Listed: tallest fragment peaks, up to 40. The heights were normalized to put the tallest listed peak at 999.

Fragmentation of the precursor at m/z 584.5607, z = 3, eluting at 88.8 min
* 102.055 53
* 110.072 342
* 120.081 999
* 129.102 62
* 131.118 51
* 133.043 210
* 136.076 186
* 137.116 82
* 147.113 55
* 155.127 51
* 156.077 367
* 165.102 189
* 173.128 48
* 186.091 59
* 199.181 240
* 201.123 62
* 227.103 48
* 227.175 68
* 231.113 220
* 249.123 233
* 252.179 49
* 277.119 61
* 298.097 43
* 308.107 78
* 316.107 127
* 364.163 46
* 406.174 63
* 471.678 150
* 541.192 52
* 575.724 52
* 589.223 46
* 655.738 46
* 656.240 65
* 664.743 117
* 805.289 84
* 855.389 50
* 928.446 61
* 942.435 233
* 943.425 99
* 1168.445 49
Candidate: EFFC[+57.0215]PEHSEC[+57.0215]IC[+57.0215]H
Probability correct: 0.99
Molecular formula: C74H102N20O24S3
Calculated mass: 1750.6538 Da
Precursor mass error: +3.7 ppm
Intensity explained: 63%
Protein: E3 ubiquitin/ISG15 ligase TRIM25 (TRIM25, Q14258)
Protein positions: 165-177
Species: Homo sapiens
Neutral mass: 1750.660 Da
Explained peaks:
102.06,a(1)
110.07,immonium H
120.08,immonium F
133.04,immonium C(cam)
156.08,y(1)
227.10,internal PE
249.12,a(2)
277.12,b(2)
298.10,y(2)-18
308.11,internal FC[+57.0215]
316.11,y(2)
364.16,internal PEH
406.17,b(3)-18
471.68,y(7)^2
575.72,y(9)-18^2
589.22,y(4)
655.74,y(10)-18^2
656.24,y(10)-18^2 M+1
664.74,y(10)^2
805.29,y(6)
1168.45,y(9)

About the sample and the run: Species of origin: Homo sapiens. How were the ions fragmented? By HCD.